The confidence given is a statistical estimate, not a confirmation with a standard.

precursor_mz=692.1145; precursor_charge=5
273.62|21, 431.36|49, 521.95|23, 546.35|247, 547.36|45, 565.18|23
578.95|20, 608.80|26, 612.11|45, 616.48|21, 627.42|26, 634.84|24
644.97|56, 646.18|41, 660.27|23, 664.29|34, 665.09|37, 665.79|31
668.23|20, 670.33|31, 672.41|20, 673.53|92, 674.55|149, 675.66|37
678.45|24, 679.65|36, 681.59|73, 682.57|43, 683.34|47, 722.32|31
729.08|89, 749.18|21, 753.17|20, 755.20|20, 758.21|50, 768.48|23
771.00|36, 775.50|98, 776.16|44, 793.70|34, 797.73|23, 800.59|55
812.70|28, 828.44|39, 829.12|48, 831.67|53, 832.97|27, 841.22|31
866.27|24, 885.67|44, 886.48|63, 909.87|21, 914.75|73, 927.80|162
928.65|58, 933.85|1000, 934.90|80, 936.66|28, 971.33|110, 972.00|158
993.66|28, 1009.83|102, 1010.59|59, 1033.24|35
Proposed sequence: GALYFSGEHTHEHYNGYVHGAYYSGIDAANR
Estimated confidence: tentative
Close rivals: -
Observed mass: 3455.536 Da
Labelled peaks:
273.62|21 = ?, 431.36|49 = y4, 521.95|23 = ?, 546.35|247 = y5, 547.36|45 = y5 isotope, 565.18|23 = ?
578.95|20 = ?, 608.80|26 = ?, 612.11|45 = ?, 616.48|21 = ?, 627.42|26 = ?, 634.84|24 = ?
644.97|56 = ?, 646.18|41 = ?, 660.27|23 = ?, 664.29|34 = ?, 665.09|37 = ?, 665.79|31 = ?
668.23|20 = ?, 670.33|31 = ?, 672.41|20 = ?, 673.53|92 = ?, 674.55|149 = ?, 675.66|37 = ?
678.45|24 = ?, 679.65|36 = ?, 681.59|73 = ?, 682.57|43 = ?, 683.34|47 = ?, 722.32|31 = ?
729.08|89 = ?, 749.18|21 = ?, 753.17|20 = ?, 755.20|20 = ?, 758.21|50 = ?, 768.48|23 = ?
771.00|36 = ?, 775.50|98 = ?, 776.16|44 = ?, 793.70|34 = ?, 797.73|23 = ?, 800.59|55 = ?
812.70|28 = ?, 828.44|39 = ?, 829.12|48 = ?, 831.67|53 = ?, 832.97|27 = ?, 841.22|31 = ?
866.27|24 = ?, 885.67|44 = ?, 886.48|63 = ?, 909.87|21 = ?, 914.75|73 = ?, 927.80|162 = ?
928.65|58 = ?, 933.85|1000 = b25+++, 934.90|80 = ?, 936.66|28 = ?, 971.33|110 = b26+++, 972.00|158 = ?
993.66|28 = ?, 1009.83|102 = b27+++, 1010.59|59 = ?, 1033.24|35 = ?

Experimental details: The sample was prepared from Selaginella moellendorffii. The sample: run type: fraction series; material: green tissue; extract: native protein extract, size exclusion chromatography; fraction: SEC fraction 40. For digestion, trypsin was used. MS instrument: Orbitrap Fusion Lumos. The fragment scans are low resolution (about ±0.5 m/z).